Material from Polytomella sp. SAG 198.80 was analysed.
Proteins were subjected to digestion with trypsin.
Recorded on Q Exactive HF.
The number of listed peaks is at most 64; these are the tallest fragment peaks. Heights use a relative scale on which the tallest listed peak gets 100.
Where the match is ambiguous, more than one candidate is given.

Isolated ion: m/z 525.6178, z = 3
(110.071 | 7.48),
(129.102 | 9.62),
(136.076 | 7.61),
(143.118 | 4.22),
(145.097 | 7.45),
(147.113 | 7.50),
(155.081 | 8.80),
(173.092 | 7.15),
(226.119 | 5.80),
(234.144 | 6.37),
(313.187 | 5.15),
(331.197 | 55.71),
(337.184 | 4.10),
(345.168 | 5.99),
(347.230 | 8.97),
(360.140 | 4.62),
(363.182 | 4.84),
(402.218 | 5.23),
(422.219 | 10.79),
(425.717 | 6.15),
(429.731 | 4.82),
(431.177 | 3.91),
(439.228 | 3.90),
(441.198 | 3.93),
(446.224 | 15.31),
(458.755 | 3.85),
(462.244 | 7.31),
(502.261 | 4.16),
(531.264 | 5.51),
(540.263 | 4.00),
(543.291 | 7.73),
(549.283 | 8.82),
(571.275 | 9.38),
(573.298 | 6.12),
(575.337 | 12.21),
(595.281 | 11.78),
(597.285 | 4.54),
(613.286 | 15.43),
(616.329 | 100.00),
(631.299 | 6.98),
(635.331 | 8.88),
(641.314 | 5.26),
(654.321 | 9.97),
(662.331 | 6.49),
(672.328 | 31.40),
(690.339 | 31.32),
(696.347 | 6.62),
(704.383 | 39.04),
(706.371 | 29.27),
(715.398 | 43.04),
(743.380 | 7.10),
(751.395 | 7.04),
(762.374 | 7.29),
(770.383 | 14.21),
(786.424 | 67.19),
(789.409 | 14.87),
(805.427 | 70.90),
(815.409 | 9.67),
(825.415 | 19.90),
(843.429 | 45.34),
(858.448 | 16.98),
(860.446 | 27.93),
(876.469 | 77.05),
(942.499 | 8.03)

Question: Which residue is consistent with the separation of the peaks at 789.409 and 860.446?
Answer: The gap is 71.037, which matches alanine (A), residue mass 71.037.

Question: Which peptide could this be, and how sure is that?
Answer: TKTNGSTVAVGIDPSK (prob. 99%)

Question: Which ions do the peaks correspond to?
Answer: {"y6": 616.329, "b3": 331.197, "y7": 715.398, "b7-H2O": 672.328, "b7": 690.339, "b9": 860.446, "y4": 446.224, "b8": 789.409, "y1-H2O": 129.102, "y1": 147.113, "y2": 234.144, "b3-H2O": 313.187, "b5": 502.261}
Another precursor seems to contribute: QGLMTTVHASTATQK/3 at m/z 525.27, with y6 635.331, y7 706.371, y8 843.429, y9 942.499